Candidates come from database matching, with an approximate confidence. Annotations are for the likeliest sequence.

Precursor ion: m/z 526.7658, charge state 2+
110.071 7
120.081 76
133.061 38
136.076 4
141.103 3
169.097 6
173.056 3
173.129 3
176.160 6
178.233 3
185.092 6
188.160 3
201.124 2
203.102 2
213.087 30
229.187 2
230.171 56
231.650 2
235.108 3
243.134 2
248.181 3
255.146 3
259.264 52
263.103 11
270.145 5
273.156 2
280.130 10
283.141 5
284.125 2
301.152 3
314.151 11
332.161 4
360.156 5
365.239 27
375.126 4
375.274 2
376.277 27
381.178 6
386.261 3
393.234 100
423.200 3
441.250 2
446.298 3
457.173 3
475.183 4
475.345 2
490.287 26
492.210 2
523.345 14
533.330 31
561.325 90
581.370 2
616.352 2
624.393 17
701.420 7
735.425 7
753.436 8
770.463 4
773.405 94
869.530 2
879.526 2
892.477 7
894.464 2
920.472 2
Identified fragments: y1 = 133.061, y2 = 280.130, y4 = 492.210, b1 = 393.234, b2 = 490.287, b3 = 561.325, b5 = 773.405, b6 = 920.472, y2-17 = 263.103, y4-17 = 475.183, a1 = 365.239, a3 = 533.330, a6 = 892.477, int(PA-28) = 141.103, int(PA) = 169.097, int(PD-28) = 185.092, int(PD) = 213.087, int(APD) = 284.125, int(PDF) = 360.156, int(PAPD) = 381.178, F immonium = 120.081, Y immonium = 136.076, tag ion = 230.171
Best hit: [+229.1629]-YPAPDFN
Confidence: highly likely, 95%
Molecular formula: C47[13C]4H70N9[15N]O14
Error: -0.7 ppm
Share of listed intensity explained: 72%
From protein: Malonate-semialdehyde dehydrogenase (iolA, P42412)
Residues: 481-487
Protein's organism: Bacillus subtilis
Stretches of unproven order: P4-D5

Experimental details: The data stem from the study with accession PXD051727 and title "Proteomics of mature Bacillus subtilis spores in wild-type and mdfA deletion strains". The biological source of the sample is Bacillus subtilis PY79. The proteins had been digested by trypsin. Data were collected on Orbitrap Fusion.